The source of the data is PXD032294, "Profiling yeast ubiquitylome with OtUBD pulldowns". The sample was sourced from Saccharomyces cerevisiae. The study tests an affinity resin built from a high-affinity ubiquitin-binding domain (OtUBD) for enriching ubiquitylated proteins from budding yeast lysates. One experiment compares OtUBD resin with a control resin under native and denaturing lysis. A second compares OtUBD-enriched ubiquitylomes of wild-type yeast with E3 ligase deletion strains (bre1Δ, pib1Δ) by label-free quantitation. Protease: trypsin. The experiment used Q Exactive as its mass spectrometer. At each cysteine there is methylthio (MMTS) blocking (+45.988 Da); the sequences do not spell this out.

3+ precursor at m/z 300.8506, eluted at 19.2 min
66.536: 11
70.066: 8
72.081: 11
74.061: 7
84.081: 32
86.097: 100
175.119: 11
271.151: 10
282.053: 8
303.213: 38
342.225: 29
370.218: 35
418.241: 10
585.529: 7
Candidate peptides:
1. RGGVIDKR (prob. 99%)
Formula: C37H69N15O11
Mass error: -0.1 ppm
Explained intensity: 87%
Measured neutral mass: 899.530 Da
Fragment assignments:
imm. V: 72.081
imm. K-NH3: 84.081
imm. L/I: 86.097
y1: 175.119
b3: 271.151
y2: 303.213
a4: 342.225
b4: 370.218
y3: 418.241